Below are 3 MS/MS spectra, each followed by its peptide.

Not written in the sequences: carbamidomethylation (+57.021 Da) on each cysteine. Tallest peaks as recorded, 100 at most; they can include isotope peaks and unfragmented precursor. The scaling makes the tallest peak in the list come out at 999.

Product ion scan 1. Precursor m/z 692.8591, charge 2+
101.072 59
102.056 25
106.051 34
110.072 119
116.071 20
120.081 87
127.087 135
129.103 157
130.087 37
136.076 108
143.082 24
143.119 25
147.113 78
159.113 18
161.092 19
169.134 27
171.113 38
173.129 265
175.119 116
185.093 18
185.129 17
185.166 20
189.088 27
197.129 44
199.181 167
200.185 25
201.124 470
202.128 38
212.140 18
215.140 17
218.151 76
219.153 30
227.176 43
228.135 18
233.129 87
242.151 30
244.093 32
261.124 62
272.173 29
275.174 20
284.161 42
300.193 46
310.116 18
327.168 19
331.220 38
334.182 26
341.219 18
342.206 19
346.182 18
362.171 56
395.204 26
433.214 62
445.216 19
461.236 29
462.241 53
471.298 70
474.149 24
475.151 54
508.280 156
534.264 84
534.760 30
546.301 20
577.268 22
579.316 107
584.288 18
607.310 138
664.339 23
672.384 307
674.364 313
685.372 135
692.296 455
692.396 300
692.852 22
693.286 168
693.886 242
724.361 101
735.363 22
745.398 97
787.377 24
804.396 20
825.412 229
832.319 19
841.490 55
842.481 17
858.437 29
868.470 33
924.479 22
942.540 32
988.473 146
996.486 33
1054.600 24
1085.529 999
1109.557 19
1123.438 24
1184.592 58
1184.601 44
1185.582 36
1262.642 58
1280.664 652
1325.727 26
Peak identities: 1085.529 y9, 201.124 b2, 173.129 a2, 825.412 y7, 988.473 y8, 175.119 y1, 136.076 imm(Y), 724.361 y6, 534.264 y9-H2O²⁺, 1184.592 y10, 362.171 PYT internal, 300.193 b3, 202.128 b2 iso1, 395.204 y3, 102.056 imm(E), 584.288 y10-NH3²⁺
Match: TVVPYTSEIYGR
Estimated confidence: 0.99
Other possibilities: n/a
Formula: C63H97N15O20

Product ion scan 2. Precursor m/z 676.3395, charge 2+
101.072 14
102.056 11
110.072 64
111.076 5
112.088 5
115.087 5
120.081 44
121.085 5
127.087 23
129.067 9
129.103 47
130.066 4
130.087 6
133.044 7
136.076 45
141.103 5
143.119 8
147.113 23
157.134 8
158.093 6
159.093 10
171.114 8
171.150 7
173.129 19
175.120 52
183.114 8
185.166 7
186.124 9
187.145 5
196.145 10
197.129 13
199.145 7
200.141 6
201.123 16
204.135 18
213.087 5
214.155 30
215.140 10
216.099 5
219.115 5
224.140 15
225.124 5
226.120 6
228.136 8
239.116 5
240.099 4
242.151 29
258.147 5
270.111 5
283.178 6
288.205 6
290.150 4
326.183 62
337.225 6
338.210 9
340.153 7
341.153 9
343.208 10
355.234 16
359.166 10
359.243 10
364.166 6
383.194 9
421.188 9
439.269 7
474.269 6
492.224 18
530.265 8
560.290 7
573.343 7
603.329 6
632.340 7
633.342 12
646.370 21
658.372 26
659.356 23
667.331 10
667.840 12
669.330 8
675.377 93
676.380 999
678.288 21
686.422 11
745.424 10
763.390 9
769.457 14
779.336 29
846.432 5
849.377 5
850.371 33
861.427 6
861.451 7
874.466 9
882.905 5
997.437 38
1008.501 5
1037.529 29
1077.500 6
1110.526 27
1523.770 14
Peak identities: 129.103 y1-H2O, 120.081 imm(F), 997.437 y10, 850.371 y9, 214.155 a2, 242.151 b2, 779.336 y8, 1110.526 y11, 147.113 y1, 678.288 y7, 492.224 y5, 204.135 y2, 355.234 b3, 224.140 b2-H2O, 101.072 a1, 102.056 imm(E), 667.331 precursor-H2O²⁺, 421.188 y4, 338.210 b3-NH3, 186.124 y2-H2O, 133.044 imm(C(cam)), 573.343 b5, 337.225 b3-H2O, 130.087 y1-NH3, 364.166 y3, 121.085 imm(F) iso1, 225.124 b2-NH3
Match: QLIFATGEAGCGK
Estimated confidence: 0.99
Other possibilities: n/a
Formula: C58H94N16O19S

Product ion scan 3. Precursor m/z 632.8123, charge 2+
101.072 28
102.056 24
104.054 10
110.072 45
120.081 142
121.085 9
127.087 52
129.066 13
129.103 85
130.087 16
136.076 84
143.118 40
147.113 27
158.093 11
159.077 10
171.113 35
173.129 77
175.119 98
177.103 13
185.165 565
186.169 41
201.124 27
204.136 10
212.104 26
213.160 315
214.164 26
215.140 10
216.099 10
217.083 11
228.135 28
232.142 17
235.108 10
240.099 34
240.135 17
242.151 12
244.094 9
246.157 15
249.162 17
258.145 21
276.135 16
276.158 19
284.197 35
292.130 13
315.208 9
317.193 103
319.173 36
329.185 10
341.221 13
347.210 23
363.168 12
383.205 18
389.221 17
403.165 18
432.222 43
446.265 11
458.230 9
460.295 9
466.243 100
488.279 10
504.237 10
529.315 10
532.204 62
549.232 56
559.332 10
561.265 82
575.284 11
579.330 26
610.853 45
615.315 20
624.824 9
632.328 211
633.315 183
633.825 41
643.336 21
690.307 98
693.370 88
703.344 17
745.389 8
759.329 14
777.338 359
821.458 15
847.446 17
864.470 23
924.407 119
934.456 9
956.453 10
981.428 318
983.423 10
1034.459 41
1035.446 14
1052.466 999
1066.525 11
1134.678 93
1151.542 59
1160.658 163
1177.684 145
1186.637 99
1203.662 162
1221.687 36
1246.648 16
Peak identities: 1052.466 y10, 185.165 a2, 777.338 y7, 981.428 y9, 213.160 b2, 120.081 imm(F), 924.407 y8, 317.193 y3, 175.119 y1, 690.307 y6, 561.265 y5, 1151.542 y11, 432.222 y4, 186.169 a2 iso1, 1034.459 y10-H2O, 143.118 VA-CO internal, 284.197 b3, 171.113 VA internal, 101.072 AG-CO internal, 228.135 VAG internal, 214.164 b2 iso1, 102.056 imm(E), 276.135 AGF internal, 246.157 y2, 1035.446 y10-NH3, 759.329 y7-H2O, 341.221 b4, 129.066 AG internal, 292.130 GFS internal, 363.168 AGFS internal, 158.093 y1-NH3, 217.083 SE internal, 235.108 FS internal, 121.085 imm(F) iso1
Match: IVAGFSEEDAAR
Estimated confidence: 0.99
Other possibilities: n/a
Formula: C54H85N15O20

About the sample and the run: Sampled organism(s): Enterobacter cloacae. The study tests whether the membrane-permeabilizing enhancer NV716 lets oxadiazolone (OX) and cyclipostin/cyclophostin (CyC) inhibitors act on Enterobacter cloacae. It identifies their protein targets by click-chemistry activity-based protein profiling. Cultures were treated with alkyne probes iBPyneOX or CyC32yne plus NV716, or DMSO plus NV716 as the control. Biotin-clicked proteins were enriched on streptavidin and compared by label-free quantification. Cells treated overnight with probe plus NV716 were bead-lysed, clicked to desthiobiotin-PEG3-azide and enriched on streptavidin. Proteins ran briefly into a NuPAGE gel and were trypsin digested. LC-MS/MS ran on a Q Exactive Plus with HCD, label-free quantification. The protease used was trypsin. The instrument used was Q Exactive Plus. Where isotope peaks gave a fragment's charge, it was converted to its singly charged m/z.